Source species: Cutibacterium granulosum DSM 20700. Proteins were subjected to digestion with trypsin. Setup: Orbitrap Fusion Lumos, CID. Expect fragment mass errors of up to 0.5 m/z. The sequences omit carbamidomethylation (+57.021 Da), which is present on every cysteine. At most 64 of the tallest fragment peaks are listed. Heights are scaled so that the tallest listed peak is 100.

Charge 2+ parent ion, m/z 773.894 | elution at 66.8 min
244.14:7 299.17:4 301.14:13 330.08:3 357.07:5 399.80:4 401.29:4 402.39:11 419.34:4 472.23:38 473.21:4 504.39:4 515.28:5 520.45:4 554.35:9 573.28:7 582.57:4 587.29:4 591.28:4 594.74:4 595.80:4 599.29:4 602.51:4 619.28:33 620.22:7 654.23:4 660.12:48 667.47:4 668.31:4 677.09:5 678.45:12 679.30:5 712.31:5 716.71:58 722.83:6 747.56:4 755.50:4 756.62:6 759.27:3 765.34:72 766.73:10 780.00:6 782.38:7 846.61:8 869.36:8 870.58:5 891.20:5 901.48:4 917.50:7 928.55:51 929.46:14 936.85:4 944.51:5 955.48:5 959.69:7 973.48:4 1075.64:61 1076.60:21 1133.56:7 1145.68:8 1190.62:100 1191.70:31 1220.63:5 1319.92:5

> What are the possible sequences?
* DLKDFYSYLTGPK (very strong, 99%)

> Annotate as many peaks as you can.
y2 at 244.14; y3 at 301.14; y4 at 402.39; y5 at 515.28; y6 at 678.45; y8 at 928.55; y9 at 1075.64; y10 at 1190.62; y10++ at 595.80; y11++ at 660.12; y12++ at 716.71; b3 at 357.07; b4 at 472.23; b5 at 619.28; b6 at 782.38; b7 at 869.36; b9 at 1145.68; a5 at 591.28; b4 isotope at 473.21; b5 isotope at 620.22; y6 isotope at 679.30; y8 isotope at 929.46; y9 isotope at 1076.60; y10 isotope at 1191.70

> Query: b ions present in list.
b3, b4, b5, b6, b7 and b9.

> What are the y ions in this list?
y2, y3, y4, y5, y6, y8, y9, y10, y11 and y12.

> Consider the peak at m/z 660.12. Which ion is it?
The ion observed at m/z 660.12 is y11++. It represents the last 11 residues (KDFYSYLTGPK), charge 2+.